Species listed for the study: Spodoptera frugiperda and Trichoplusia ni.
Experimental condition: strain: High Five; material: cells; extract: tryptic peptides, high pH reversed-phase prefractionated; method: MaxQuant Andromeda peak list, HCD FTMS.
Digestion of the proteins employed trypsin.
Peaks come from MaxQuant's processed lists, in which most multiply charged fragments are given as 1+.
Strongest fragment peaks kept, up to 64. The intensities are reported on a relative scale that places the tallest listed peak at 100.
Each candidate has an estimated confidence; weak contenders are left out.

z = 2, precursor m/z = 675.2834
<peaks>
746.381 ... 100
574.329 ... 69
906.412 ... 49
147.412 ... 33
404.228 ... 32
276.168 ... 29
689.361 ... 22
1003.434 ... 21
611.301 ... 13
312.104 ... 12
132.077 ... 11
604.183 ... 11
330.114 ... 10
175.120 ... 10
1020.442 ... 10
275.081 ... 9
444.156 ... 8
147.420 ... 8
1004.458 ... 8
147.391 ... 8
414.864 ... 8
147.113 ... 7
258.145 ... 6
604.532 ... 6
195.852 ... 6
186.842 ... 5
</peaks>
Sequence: C(+39.99)SVNC(+57.02)GDGIQTR (leaning, 70%) or something unlisted (doubtful, 30%)
Peak assignments:
* 175.120 = y1
* 275.081 = int. NC(+57.02)
* 276.168 = y2
* 312.104 = b3-18
* 330.114 = b3
* 404.228 = y3
* 444.156 = b4
* 574.329 = y5
* 604.183 = b5
* 689.361 = y6
* 746.381 = y7
* 906.412 = y8
* 1003.434 = y9-17